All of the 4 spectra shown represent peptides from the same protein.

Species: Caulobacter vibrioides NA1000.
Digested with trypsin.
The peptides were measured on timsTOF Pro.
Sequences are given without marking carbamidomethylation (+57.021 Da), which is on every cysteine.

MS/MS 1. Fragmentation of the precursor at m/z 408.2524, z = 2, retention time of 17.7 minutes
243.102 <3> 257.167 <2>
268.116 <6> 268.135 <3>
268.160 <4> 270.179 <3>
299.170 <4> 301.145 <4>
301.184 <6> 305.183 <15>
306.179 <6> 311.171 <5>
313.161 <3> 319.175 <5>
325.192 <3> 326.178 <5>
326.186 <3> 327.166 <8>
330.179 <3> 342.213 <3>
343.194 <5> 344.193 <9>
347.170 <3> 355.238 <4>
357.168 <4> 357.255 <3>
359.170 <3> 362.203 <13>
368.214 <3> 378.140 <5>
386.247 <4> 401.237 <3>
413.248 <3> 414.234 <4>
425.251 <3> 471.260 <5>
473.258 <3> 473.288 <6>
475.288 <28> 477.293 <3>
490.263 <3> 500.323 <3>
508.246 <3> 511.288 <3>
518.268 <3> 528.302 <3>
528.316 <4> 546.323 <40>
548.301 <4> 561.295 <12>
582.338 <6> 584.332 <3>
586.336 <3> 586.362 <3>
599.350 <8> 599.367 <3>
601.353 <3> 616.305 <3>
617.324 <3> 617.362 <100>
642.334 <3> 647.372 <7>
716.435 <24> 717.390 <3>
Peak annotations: 305.183 y3, 362.203 y4, 475.288 y5, 546.323 y6, 617.362 y7, 716.435 y8, 270.179 b3, 344.193 y4-H2O, 528.316 y6-H2O, 599.350 y7-H2O
Plausible peptides:
#1 VVAALGTGK | 99%

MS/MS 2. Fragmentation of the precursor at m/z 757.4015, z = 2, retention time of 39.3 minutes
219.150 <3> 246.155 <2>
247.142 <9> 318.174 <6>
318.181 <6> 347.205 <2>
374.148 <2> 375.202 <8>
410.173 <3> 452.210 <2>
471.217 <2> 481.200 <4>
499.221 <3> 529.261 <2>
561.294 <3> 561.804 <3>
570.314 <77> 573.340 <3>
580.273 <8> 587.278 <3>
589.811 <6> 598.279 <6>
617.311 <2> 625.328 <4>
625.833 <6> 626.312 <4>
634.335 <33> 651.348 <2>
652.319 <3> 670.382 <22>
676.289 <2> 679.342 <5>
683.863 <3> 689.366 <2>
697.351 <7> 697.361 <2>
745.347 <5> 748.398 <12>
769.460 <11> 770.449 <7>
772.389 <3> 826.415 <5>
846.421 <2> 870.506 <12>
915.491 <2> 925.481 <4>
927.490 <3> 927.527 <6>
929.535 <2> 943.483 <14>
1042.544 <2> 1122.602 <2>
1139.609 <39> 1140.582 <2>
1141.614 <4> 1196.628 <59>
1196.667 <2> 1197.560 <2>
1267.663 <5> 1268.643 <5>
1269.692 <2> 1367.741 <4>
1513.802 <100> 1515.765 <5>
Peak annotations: 246.155 y2, 670.382 y6, 769.460 y7, 870.506 y8, 927.527 y9, 1042.544 y10, 1139.609 y11, 570.314 y11^2+, 1196.628 y12, 1267.663 y13, 634.335 y13^2+, 683.863 y14^2+, 247.142 b2, 318.181 b3, 375.202 b4, 587.278 b6, 745.347 b8, 943.483 b10, 1268.643 b13, 561.294 y11-H2O^2+, 561.804 y11-NH3^2+, 589.811 y12-H2O^2+, 625.328 y13-H2O^2+, 625.833 y13-NH3^2+, 826.415 b9-H2O, 925.481 b10-H2O, 219.150 a2, 347.205 a4, 915.491 a10, 748.398 precursor-H2O^2+, 1513.802 precursor
Plausible peptides:
#1 FVAGPDGTVVPDLAR | 99%

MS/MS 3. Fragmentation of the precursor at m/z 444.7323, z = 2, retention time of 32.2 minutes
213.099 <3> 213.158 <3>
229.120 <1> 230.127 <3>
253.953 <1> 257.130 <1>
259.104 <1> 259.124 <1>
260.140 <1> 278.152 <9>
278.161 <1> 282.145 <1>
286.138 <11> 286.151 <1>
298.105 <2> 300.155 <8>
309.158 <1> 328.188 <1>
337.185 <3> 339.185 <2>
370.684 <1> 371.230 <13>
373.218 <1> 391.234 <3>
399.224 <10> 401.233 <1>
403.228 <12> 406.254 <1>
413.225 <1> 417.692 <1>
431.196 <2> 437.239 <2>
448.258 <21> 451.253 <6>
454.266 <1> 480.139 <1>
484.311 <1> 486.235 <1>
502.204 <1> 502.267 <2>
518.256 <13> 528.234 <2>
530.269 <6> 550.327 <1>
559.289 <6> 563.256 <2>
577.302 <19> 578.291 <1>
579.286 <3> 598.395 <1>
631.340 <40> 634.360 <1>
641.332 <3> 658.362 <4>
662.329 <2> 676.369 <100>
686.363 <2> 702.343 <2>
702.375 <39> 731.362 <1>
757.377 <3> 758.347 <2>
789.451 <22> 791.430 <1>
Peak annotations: 403.228 y3, 518.256 y4, 631.340 y5, 702.375 y6, 486.235 b4, 286.151 y2-H2O, 230.127 a2, 300.155 int. ALD, 328.188 int. LDV, 399.224 int. ALDV
Plausible peptides:
#1 WALDVER | 95%
Likely also present: VIVEGLMK (2+, m/z 444.76): 213.158 b2, 278.152 y2, 391.234 y3, 448.258 y4, 577.302 y5, 676.369 y6, 789.451 y7

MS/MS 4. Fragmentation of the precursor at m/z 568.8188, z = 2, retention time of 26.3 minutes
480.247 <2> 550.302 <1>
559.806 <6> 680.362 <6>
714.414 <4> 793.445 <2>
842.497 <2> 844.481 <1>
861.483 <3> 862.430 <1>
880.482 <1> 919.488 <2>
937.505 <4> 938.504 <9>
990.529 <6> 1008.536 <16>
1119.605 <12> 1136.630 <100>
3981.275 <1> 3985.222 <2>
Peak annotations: 480.247 y4, 680.362 y6, 793.445 y7, 880.482 y8, 937.505 y9, 1008.536 y10, 714.414 b8, 861.483 b9, 990.529 b10, 919.488 y9-H2O, 559.806 precursor-H2O^2+, 1136.630 precursor
Plausible peptides:
#1 KAGSIISGFEK | 99%

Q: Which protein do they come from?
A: RNA-binding protein, YlxR family (CCNA_00042, A0A0H3C2L2).

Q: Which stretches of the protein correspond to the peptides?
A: FVAGPDGTVVPDLAR (34-48), KAGSIISGFEK (108-118), VVAALGTGK (119-127), WALDVER (190-196).

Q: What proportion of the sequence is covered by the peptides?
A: In residues: 42 of 216, or 19%.